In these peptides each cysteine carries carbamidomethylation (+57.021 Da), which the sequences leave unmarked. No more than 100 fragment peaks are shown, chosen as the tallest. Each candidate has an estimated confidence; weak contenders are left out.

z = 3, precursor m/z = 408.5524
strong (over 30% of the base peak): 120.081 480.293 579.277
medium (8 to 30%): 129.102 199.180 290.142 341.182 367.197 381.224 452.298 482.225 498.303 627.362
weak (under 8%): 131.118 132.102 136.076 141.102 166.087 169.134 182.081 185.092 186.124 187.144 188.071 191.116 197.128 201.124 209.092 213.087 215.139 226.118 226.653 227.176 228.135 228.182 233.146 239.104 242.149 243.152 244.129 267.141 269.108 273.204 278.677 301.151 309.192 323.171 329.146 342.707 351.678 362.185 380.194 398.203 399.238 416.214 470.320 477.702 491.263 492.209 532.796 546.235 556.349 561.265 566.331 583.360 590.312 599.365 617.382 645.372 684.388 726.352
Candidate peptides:
  EIRVFPDKGY (very high, 99%)
Molecular formula: C57H86N14O16 | Calculated monoisotopic mass: 1222.6346 Da | Precursor mass error: +0.6 ppm | Source protein: Cytotoxic granule associated RNA binding protein TIA1 (TIA1, P31483) | Measured neutral mass: 1222.635 Da | Peptide ends: one end was not made by the enzyme
Fragment annotation:
| m/z | ion |
|---|---|
| 120.081 | Imm-F |
| 480.293 | b4-H2O |
| 579.277 | y5 |
| 381.224 | b3-H2O |
| 290.142 | y5 2+ |
| 367.197 | y3 |
| 341.182 | int PDK |
| 482.225 | y4 |
| 498.303 | b4 |
| 627.362 | b5-H2O |
| 399.238 | b3 |
| 398.203 | int PDKG |
| 244.129 | int DK |
| 136.076 | Imm-Y |
| 213.087 | int PD |
| 215.139 | a2 |
| 561.265 | y5-H2O |
| 182.081 | y1 |
| 645.372 | b5 |
| 185.092 | int PD-CO |
| 239.104 | y2 |
| 301.151 | int DKG |
| 186.124 | int KG |
| 726.352 | y6 |
| 191.116 | b3-H2O 2+ |
| 491.263 | y8 2+ |

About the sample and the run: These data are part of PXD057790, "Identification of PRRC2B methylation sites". This one is from Homo sapiens. The study asks whether arginines in the RG-rich regions of the human RNA-binding protein PRRC2B are methylated. HA-tagged PRRC2B was immunoprecipitated from transfected HEK 293T cells, digested with chymotrypsin and analysed by LC-MS/MS to map methylated arginines. Recorded for this sample: strain: HEK 293T; extract: chymotrypsin digest. Peptides were produced with chymotrypsin as the protease. These are HCD spectra acquired on Q Exactive.